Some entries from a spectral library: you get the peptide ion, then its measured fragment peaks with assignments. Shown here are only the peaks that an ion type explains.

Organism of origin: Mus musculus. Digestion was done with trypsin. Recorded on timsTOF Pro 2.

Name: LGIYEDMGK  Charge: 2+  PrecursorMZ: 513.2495
334.173 <150> internal-GIY
335.172 <257> y3
408.139 <587> internal-YED
450.200 <445> y4
521.221 <81> internal-IYED
561.234 <229> y5-H2O
579.244 <198> y5
742.309 <999> y6
855.381 <65> y7
912.409 <487> y8
ID confidence: confident

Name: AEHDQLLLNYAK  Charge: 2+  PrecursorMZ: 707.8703
320.131 <415> b3-H2O
338.145 <495> b3
381.151 <382> internal-HDQ
381.211 <649> y3
453.174 <421> b4
495.253 <679> y4
581.231 <847> b5
590.286 <214> b10-H2O++
599.319 <211> y10-NH3++
607.825 <933> y10++
608.334 <957> y5
694.314 <984> b6
721.420 <462> y6
807.398 <999> b7
834.512 <283> y7
920.490 <605> b8
1034.521 <534> b9
1077.595 <513> y9
ID confidence: confident

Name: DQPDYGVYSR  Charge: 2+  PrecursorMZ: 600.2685
213.088 <114> internal-PD
227.065 <51> b2-NH3
376.150 <59> internal-PDY
408.182 <65> y3-NH3
425.211 <94> y3
524.275 <93> y4
533.750 <37> y9-H2O++
581.305 <458> y5
727.338 <60> y6-NH3
744.366 <664> y6
859.396 <427> y7
939.427 <40> y8-NH3
956.447 <999> y8
ID confidence: confident